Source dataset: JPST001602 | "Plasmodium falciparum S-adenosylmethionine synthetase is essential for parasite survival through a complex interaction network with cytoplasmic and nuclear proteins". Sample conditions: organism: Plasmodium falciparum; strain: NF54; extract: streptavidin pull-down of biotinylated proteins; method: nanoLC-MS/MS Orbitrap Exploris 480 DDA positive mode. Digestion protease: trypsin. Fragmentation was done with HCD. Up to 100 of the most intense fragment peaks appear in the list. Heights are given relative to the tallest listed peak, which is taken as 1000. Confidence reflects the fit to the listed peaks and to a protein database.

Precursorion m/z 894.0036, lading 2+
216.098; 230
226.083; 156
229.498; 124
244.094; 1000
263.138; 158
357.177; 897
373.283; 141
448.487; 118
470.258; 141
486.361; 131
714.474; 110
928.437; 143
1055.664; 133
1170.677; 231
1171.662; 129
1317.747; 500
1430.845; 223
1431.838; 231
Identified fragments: 373.283 is y3+ +LLK | 486.361 is y4+ +I | 714.474 is y6+ +DI | 1055.664 is y9+ +NNL | 1170.677 is y10+ +D | 1317.747 is y11+ +F | 1430.845 is y12+ +I | 244.094 is b2+ +NE | 357.177 is b3+ +I | 470.258 is b4+ +I | 226.083 is b2-H2O+ | 216.098 is a2+ | 1431.838 is y12+ iso1
Proposed sequence: NEIIFDNNLDIILLK
Estimated confidence: very high, 99%
Mods: none | Formula: C82H135N19O25 | Calculated mass: 1785.9877 Da | Mass error: +2.8 ppm | Matched intensity: 86% | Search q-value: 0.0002 | Neutral mass: 1785.993 Da | Order taken from the database: N1-E2, N7-L9, D10-I11, L13-K15